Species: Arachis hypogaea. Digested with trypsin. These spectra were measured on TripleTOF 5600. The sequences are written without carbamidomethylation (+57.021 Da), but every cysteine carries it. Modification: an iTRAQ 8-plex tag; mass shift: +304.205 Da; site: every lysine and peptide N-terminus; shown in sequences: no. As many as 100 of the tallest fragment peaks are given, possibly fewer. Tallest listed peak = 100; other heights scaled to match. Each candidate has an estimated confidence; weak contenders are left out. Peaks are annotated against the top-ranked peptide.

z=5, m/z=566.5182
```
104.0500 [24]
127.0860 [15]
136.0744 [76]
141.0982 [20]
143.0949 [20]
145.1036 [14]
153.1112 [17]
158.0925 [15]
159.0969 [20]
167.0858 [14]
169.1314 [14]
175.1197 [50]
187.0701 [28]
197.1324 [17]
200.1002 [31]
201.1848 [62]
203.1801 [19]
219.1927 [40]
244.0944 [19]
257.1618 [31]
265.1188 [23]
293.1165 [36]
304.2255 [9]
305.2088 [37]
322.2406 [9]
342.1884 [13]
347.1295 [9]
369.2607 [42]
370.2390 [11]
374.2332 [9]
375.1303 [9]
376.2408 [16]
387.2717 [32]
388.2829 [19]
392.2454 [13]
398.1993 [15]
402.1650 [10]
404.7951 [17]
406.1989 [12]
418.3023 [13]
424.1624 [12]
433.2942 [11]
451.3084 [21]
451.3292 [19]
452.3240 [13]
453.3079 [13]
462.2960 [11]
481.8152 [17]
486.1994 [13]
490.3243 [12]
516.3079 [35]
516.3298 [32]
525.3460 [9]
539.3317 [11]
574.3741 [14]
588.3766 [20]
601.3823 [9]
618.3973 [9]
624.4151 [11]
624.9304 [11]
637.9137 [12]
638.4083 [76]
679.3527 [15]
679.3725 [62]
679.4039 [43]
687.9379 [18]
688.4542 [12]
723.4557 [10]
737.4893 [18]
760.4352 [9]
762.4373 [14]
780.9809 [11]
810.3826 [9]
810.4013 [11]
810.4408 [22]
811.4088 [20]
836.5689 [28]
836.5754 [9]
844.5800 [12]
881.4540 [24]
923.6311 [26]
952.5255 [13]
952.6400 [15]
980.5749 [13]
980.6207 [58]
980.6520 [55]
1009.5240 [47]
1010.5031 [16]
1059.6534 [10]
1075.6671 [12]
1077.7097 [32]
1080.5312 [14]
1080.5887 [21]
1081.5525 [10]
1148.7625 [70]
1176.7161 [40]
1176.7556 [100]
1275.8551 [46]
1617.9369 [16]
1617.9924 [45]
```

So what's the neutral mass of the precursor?
2827.555 Da [(m/z − 1.00728) × 5].

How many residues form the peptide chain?
22 residues in total.

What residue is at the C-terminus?
It is arginine (R).

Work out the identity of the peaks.
immonium M = 104.05 | immonium Y = 136.07 | y1-17 = 158.09 | y1 = 175.12 | int(ADG) = 244.09 | y2-17 = 257.16 | b1(2+) = 369.26 | y3-17 = 370.24 | int(ADGM) = 375.13 | y3 = 387.27 | int(YEL) = 406.20 | b3-18(2+) = 453.31 | b4-18(2+) = 481.82 | y4 = 516.31 | b7(2+) = 638.41 | y5 = 679.37 | b8(2+) = 687.94 | b9(2+) = 723.46 | b10(2+) = 780.98 | b2 = 836.58 | y7 = 881.45 | b3 = 923.63 | a4 = 952.64 | b4 = 980.62 | y9 = 1009.52 | y10 = 1080.53 | a6 = 1148.76 | b6 = 1176.76 | b11 = 1617.99

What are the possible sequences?
#1 KVSGPVVVADGMAGAAMYELVR | 99%

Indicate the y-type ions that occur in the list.
y1, y3, y4, y5, y7, y9 and y10.

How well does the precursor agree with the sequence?
From the calculated m/z, 566.5183, an error of -0.1 ppm follows.